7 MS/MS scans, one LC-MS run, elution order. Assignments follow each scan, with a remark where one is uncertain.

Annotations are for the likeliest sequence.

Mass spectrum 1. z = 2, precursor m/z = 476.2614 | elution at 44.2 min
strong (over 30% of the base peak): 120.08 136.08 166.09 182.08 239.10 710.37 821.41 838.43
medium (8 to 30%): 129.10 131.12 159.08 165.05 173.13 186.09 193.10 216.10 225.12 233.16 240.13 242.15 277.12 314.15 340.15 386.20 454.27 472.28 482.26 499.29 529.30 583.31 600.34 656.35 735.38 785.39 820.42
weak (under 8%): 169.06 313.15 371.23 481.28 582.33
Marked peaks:
182.08	y1 +Y
239.10	y2 +G
340.15	y3 +T
710.37	y6 +KEL
838.43	y7 +Q
242.15	b2 +IQ
499.29	b4 +KE
820.42	y7-18
821.41	y7-17
225.12	b2-17
481.28	b4-18
482.26	b4-17
159.08	internal TG
371.23	internal KEL
386.20	internal QKE
472.28	internal KELT
136.08	immonium Y
Top hit: IQKELTGY, 95%
Theoretical neutral mass: 950.5073 Da | Matched intensity: 55% | Bond coverage: 6 of 7 | From protein: 2',5'-phosphodiesterase 12 (PDE12, Q6L8Q7)

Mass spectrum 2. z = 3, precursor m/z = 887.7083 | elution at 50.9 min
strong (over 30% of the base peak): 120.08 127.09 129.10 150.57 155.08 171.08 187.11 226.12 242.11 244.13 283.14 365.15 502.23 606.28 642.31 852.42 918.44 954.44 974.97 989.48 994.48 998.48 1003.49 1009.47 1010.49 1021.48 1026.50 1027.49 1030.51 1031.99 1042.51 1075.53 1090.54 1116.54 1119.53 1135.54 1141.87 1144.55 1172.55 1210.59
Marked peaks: no ion series assigned
Top hit: not identified

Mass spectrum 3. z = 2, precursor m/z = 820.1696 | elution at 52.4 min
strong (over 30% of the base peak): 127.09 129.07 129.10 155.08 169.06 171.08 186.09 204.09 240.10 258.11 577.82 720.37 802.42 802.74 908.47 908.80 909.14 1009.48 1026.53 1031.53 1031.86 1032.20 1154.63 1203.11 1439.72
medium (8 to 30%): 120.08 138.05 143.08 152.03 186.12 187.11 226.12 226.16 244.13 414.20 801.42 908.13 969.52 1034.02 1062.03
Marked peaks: no ion series assigned
Top hit: unknown

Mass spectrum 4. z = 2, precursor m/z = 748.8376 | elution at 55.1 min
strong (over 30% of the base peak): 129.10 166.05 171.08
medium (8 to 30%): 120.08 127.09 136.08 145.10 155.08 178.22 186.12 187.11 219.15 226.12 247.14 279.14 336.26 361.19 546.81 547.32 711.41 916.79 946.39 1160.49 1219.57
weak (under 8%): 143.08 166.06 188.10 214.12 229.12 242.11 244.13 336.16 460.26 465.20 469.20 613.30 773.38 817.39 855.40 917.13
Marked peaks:
166.05	y1 +M[Oxidation]
279.14	y2 +I
336.16	y3 +G
465.20	y4 +E
247.14	b2 +FV
361.19	b3 +N
460.26	b4 +V
817.39	b7 +NDQ
219.15	a2
120.08	immonium F
Top hit: FVNVNDQTNEGIM[Oxidation], 99%
Theoretical neutral mass: 1495.6613 Da | Matched intensity: 37% | Bond coverage: 8 of 12 | From protein: Carbamoyl-phosphate synthase [ammonia], mitochondrial (CPS1, P31327)

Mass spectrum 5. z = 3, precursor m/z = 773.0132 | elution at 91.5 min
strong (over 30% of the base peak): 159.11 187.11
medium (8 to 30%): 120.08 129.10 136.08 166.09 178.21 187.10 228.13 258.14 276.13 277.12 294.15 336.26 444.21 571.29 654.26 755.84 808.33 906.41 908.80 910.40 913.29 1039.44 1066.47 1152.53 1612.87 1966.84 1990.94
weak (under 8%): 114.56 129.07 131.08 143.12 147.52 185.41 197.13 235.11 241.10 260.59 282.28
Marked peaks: no ion series assigned
Top hit: no reliable match

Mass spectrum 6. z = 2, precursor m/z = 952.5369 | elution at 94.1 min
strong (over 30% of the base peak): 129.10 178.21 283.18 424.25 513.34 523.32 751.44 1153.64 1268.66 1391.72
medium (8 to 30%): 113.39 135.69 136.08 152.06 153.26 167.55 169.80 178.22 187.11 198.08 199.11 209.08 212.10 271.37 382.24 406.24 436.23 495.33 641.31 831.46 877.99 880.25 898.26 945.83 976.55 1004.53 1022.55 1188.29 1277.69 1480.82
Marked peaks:
513.34	y5
1153.64	y11
1268.66	y12 +D
1480.82	y14 +VL
424.25	b4
523.32	b5 +V
751.44	b7 +LD
976.55	b9 +PQ
1277.69	b12 +GLM
1391.72	b13 +N
406.24	b4-18
831.46	b8-17
877.99	b17-18^2+
495.33	a5
212.10	internal NP
283.18	internal PGK
382.24	internal PGKV
641.31	internal PQGLMN
Top hit: [Gln->pyro-Glu]-QLKAVLDPQGLMNPGKVL, 90%
Theoretical neutral mass: 1903.0601 Da | Matched intensity: 60% | Bond coverage: 7 of 17 | From protein: Probable D-lactate dehydrogenase, mitochondrial (LDHD, Q86WU2)

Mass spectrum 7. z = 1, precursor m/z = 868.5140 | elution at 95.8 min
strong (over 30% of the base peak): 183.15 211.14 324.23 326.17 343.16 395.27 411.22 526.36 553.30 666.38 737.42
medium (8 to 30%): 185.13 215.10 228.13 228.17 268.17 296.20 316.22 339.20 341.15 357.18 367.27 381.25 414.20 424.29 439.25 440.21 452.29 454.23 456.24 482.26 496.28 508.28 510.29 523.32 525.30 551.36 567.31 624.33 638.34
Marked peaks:
316.22	y3 +LAL
526.36	y5 +PL
228.13	b3 +GAV
343.16	b4 +D
440.21	b5 +P
553.30	b6 +L
666.38	b7 +L
737.42	b8 +A
185.13	y2-18
525.30	a6
324.23	internal PLL
326.17	internal DPL
395.27	internal PLLA
439.25	internal DPLL
Top hit: GAVDPLLAL, 95%
Theoretical neutral mass: 867.5066 Da | Matched intensity: 50% | Bond coverage: 6 of 8 | From protein: Importin subunit alpha-1 (KPNA2, P52292)

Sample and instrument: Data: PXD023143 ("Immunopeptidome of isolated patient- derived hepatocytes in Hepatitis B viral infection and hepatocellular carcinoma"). The biological source of the sample is Homo sapiens. Conditions of this sample: extract: HLA-I bound peptides (immunoprecipitation). The samples were not digested with a protease. The measurements used Orbitrap Fusion Lumos as the mass spectrometer and HCD for fragmentation.